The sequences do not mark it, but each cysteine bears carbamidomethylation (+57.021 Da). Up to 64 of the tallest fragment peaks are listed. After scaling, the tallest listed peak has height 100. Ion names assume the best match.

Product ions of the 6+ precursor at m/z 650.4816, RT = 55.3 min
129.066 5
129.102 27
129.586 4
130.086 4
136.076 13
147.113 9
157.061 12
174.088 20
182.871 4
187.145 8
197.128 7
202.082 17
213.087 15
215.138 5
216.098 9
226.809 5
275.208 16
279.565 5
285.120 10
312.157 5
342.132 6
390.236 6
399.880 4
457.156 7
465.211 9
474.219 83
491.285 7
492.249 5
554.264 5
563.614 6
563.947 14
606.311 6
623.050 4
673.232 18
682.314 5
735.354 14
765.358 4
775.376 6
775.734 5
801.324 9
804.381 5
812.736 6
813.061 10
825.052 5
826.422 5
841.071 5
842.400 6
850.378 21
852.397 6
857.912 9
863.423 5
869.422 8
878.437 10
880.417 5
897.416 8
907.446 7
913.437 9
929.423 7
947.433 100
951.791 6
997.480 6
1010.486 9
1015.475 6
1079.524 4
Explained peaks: y8 (947.433) | y8++ (474.219) | y1-H2O (129.102) | y7 (850.378) | a2 (174.088) | internal PDEDTD (673.232) | b2 (202.082) | y2 (275.208) | internal PD (213.087) | y6 (735.354) | b3-H2O (285.120) | y1 (147.113) | b15++ (857.912) | internal SQ (216.098) | y8-H2O++ (465.211) | b24+++ (913.437) | internal TL-CO (187.145) | y4 (491.285) | internal PDED (457.156) | y8-H2O (929.423) | internal VP (197.128) | internal PDE (342.132) | y5 (606.311) | y3 (390.236) | internal TL (215.138) | internal VPD (312.157) | y1-NH3 (130.086)
Call: NSTLEQDKPKVEEESQLSQTHDLTNVPDEDTDKK - 0.90
Precursor mass error: +1.5 ppm | Matched intensity: 66% | Cleavages seen: 11 of 33 | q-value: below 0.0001 | Organism: Trichoplusia ni | Precursor neutral mass: 3896.846 Da | Order not shown by the fragments: N1-S2, T3-S15, Q16-T24, N25-V26

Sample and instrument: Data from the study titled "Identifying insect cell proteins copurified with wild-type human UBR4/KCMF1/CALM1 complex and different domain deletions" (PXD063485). Species of origin: Trichoplusia ni. Conditions of this sample: strain: High Five cells; material: purified recombinant human UBR4/KCMF1/CALM1 complex with copurified insect proteins; extract: HisTrap affinity and size-exclusion purification. enzyme=trypsin. Spectra from Orbitrap Exploris 480, fragmentation method HCD.